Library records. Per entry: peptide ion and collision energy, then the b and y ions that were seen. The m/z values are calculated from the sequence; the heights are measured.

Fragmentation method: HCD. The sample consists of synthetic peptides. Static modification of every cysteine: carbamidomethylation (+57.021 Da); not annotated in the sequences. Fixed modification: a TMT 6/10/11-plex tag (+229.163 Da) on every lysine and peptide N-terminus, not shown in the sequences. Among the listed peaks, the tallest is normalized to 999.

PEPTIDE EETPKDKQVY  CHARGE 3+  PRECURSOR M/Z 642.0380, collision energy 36
182.081 110 y1
359.213 290 b1
488.255 500 b2
579.824 999 b6++
589.303 470 b3
668.405 470 y7++
718.929 350 y8++
766.466 969 y4
783.451 240 y9++
881.493 200 y5
1158.641 180 b6
1335.804 120 y7

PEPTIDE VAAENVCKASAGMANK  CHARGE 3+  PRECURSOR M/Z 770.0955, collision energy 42
329.239 999 b1
376.276 539 y1
400.276 739 b2
471.313 430 b3
490.319 340 y2
561.356 270 y3
600.355 500 b4
665.881 180 b8++
668.395 70 y9++
692.396 110 y4
701.400 140 b9++
714.398 599 b5
744.916 110 b10++
748.410 150 y10++
749.418 350 y5
780.434 70 b11++
808.945 140 b12++
813.467 240 b6
820.455 200 y6
854.966 80 y12++
874.465 60 b13++
907.487 280 y7
955.005 70 y14++
973.497 130 b7
978.524 180 y8
990.524 160 y15++

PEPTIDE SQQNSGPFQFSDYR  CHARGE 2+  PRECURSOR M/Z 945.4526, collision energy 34
175.119 130 y1
317.202 110 b1
338.182 999 y2
445.261 110 b2
453.209 20 y3
540.241 30 y4
573.319 90 b3
687.362 90 b4
774.394 80 b5
815.368 20 y6
831.416 100 b6
928.469 20 b7
1059.489 30 y8
1075.537 30 b8
1116.511 40 y9
1203.596 60 b9
1317.586 20 y11
1350.664 10 b10
1445.644 10 y12
1552.723 40 b12

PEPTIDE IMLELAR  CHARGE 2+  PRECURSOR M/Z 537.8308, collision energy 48
175.119 999 y1
246.156 110 y2
343.254 519 b1
359.240 290 y3
474.295 729 b2
488.283 50 y4
587.379 460 b3
601.367 70 y5
716.421 519 b4
732.407 130 y6
829.505 50 b5